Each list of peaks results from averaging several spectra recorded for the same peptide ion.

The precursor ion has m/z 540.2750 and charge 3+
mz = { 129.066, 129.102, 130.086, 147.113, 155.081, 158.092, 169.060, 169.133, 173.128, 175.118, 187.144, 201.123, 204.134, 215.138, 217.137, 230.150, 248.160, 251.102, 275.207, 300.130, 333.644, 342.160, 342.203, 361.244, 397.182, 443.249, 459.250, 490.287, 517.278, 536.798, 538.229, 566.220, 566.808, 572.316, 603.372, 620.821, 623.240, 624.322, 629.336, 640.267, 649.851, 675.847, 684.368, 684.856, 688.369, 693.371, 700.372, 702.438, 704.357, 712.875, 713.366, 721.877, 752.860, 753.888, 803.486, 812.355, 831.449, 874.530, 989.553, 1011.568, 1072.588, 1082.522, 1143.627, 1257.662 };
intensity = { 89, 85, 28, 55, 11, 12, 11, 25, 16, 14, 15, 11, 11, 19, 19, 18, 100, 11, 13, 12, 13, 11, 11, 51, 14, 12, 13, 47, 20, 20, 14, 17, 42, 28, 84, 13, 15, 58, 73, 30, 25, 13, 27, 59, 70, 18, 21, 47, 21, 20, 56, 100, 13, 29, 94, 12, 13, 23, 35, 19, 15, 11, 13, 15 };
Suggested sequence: AGQNAM(cam)DATVLEITK
Certainty: 80%
Alternative assignments: (cam)-AGQNAMDATVLEITK (prob. 15%)
Protein: RNA chaperone ProQ (proQ, P45577)
Matched peaks (top candidate):
mz,ion
147.113,y1
248.160,y2
361.244,y3
490.287,y4
603.372,y5
702.438,y6
803.486,y7
874.530,y8
989.553,y9
129.066,b2
129.102,y1-18
130.086,y1-17
230.150,y2-18
300.130,int. GQN
342.203,int. VLE
443.249,int. TVLE

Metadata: The origin of the sample is Escherichia coli. Acquired with HCD fragmentation.